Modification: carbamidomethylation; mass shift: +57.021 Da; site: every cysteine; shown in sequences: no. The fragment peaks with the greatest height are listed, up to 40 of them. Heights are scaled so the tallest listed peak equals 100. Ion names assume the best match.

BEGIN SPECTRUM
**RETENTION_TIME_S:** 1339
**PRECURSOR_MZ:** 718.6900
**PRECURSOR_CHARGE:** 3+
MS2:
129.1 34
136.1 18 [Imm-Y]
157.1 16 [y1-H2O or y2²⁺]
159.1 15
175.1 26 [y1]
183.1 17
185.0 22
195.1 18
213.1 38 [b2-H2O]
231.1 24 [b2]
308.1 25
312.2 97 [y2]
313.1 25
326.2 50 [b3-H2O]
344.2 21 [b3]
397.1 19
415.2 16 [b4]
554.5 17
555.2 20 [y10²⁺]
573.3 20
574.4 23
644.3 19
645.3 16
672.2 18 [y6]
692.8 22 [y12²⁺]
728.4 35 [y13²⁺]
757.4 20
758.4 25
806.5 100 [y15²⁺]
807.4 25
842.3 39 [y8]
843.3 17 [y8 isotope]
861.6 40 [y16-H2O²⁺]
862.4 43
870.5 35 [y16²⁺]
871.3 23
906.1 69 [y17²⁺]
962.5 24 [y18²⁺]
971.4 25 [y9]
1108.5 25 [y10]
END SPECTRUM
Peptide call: ETLAQGVAYLHEGLSASDHR
Chance of being right: 99%
Chemical formula: C92H144N28O32 | Share of listed intensity explained: 66% | Bond coverage: 12 of 19 | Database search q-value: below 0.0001 | Protein match: U5 small nuclear ribonucleoprotein 200 kDa helicase (Brr2, Q9VUV9) | Position in protein: 1610-1629 | Organism: Drosophila melanogaster | Order not shown by the fragments: E1-T2, G6-V7, Y9-L10, G13-L14, S15-D18

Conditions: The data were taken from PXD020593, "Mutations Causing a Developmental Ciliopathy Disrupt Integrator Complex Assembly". Species in the dataset: Drosophila melanogaster and Homo sapiens. Proteins were digested with trypsin. MS used: Orbitrap Fusion. Low-resolution MS/MS; allow 0.5 m/z on fragment masses.